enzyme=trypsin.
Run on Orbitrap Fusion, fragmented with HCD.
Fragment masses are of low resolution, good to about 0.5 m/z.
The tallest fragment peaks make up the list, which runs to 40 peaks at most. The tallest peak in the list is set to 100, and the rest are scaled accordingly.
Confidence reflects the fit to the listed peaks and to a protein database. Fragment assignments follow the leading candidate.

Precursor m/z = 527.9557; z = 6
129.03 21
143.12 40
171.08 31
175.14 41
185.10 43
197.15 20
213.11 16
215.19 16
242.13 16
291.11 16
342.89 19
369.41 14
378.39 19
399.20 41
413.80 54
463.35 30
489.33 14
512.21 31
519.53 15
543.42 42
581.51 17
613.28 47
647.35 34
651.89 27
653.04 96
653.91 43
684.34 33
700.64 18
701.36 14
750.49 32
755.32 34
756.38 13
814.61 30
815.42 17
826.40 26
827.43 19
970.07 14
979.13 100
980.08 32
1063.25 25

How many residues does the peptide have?
Residue count: 28.

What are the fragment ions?
- a(2), 143.12
- b(2), 171.08
- y(1), 175.14
- y(6)²⁺, 342.89
- y(7)²⁺, 378.39
- y(3), 399.20
- y(8)²⁺, 413.80
- y(9)²⁺, 463.35
- y(4), 512.21
- y(5), 613.28
- b(16)³⁺, 653.04
- y(6), 684.34
- b(11)²⁺, 701.36
- b(12)²⁺, 750.49
- y(7), 755.32
- y(7) M+1, 756.38
- b(13)²⁺, 814.61
- y(8), 826.40
- b(16)-H2O²⁺, 970.07
- b(16)²⁺, 979.13
- b(18)²⁺, 1063.25

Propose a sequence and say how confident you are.
1) GLKERYELHHHVQITDPAIVAAATLSHR (prob. 99%)